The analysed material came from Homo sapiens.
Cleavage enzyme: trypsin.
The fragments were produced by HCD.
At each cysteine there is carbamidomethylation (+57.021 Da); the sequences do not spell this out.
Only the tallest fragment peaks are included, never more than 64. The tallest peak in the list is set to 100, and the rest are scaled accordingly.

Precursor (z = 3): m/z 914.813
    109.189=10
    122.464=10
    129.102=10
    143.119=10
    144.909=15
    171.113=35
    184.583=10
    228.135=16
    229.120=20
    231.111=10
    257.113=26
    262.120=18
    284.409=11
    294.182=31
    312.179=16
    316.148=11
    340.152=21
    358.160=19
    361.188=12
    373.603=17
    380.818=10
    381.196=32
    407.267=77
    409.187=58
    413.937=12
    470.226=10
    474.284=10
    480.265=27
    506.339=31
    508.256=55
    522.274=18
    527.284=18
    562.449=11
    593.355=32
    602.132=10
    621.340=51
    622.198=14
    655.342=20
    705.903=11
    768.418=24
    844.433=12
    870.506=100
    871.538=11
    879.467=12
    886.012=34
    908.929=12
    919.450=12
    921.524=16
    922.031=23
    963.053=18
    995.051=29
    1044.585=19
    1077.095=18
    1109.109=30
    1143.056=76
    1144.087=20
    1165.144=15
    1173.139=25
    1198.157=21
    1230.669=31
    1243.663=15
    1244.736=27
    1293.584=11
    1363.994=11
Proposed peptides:
1. VALNQEVM[+15.9949]APEATKNFLPLLDAVSR (60%)
2. anything else (40%)
Peaks accounted for: 870.506 y8; 921.524 y17++; 171.113 b2; 655.342 b6; 143.119 a2; 922.031 y17++ iso1